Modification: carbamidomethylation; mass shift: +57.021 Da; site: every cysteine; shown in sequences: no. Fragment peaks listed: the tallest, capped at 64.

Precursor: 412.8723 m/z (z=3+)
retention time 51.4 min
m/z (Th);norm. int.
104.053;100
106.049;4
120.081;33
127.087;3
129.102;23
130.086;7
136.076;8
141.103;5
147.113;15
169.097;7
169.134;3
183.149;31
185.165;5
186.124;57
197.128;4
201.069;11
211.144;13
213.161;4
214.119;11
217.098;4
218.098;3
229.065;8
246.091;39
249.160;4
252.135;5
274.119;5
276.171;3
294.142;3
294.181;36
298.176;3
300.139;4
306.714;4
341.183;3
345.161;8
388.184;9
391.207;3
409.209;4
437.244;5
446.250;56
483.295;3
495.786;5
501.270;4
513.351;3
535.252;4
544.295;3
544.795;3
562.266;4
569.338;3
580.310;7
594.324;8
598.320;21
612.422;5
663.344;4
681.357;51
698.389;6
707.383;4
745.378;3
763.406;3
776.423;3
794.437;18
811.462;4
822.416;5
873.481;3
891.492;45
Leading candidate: IDWDGGFKGNK, 90%
Molecular formula: C56H81N15O17 | Neutral mass: 1235.595 Da
Ion assignments: 120.08 is immonium F, 129.10 is y1-H2O, 147.11 is y1, 130.09 is y1-NH3, 822.42 is y8, 707.38 is y7, 562.27 is y10++
Another precursor seems to contribute: MNVPISGKDFK [z=3] - 246.09 is b2, 294.18 is y2, 345.16 is b3, 409.21 is y3, 594.32 is y5, 681.36 is y6, 794.44 is y7, 891.49 is y8

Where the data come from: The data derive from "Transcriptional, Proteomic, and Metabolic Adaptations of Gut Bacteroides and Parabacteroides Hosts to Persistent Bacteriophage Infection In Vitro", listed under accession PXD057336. The digest was prepared with trypsin. For these measurements the instrument was Orbitrap Exploris 480 and fragmentation was done by HCD.